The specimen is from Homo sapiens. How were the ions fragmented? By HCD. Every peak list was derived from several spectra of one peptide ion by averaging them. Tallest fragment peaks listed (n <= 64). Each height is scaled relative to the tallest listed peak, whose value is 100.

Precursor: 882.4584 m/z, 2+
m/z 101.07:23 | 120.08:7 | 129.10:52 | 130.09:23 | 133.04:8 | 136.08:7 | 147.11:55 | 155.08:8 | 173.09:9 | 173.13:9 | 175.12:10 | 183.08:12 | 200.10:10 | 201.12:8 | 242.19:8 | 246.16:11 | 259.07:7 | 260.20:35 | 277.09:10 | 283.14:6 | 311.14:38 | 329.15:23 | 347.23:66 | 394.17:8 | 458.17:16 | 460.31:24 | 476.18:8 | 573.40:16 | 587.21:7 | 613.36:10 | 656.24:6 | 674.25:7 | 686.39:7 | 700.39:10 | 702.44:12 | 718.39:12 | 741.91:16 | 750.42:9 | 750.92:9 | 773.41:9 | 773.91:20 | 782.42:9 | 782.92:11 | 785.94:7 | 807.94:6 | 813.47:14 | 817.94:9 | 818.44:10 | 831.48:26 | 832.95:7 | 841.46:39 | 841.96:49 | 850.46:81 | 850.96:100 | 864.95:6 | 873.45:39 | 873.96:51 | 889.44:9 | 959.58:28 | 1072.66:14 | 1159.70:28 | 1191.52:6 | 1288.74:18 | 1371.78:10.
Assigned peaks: 101.07 [Q immonium] | 129.10 [y1-H2O] | 130.09 [y1-NH3] | 147.11 [y1] | 173.09 [a2] | 173.13 [int(SL-CO)] | 183.08 [b2-H2O] | 200.10 [int(AQ)] | 201.12 [int(SL)] | 242.19 [y2-H2O] | 259.07 [int(M[Oxidation]E-H2O)] | 260.20 [y2] | 277.09 [int(M[Oxidation]E)] | 311.14 [b3-H2O] | 329.15 [b3] | 347.23 [y3] | 458.17 [b4-H2O] | 460.31 [y4] | 476.18 [b4] | 573.40 [y5] | 587.21 [b5-H2O] | 674.25 [b6-H2O] | 686.39 [y12-CH4SO^2] | 702.44 [y6] | 718.39 [y12^2] | 750.42 [y13-CH4SO^2] | 750.92 [y13-CH4SO^2 13C] | 773.41 [y13-H2O^2] | 773.91 [y13-NH3^2] | 782.42 [y13^2] | 782.92 [y13^2 13C] | 785.94 [y14-CH4SO^2] | 813.47 [y7-H2O] | 817.94 [y14^2] | 818.44 [y14^2 13C] | 831.48 [y7] | 850.46 [prec-CH4SO^2] | 850.96 [prec-CH4SO^2 13C] | 873.45 [prec-H2O^2] | 873.96 [prec-H2O^2 13C] | 959.58 [y8] | 1072.66 [y9] | 1159.70 [y10] | 1191.52 [b10] | 1288.74 [y11] | 1371.78 [y12-CH4SO]
Peptide call: EAQM[Oxidation]ESLKEELLSLK - 99%
Modifications: oxidation on M4; Molecular formula: C75H130N18O28S; Intensity explained: 82%; Bonds covered: 14 of 14; Source protein: Keratin, type I cuticular Ha3-II (KRT33B, Q14525); Order taken from the database: none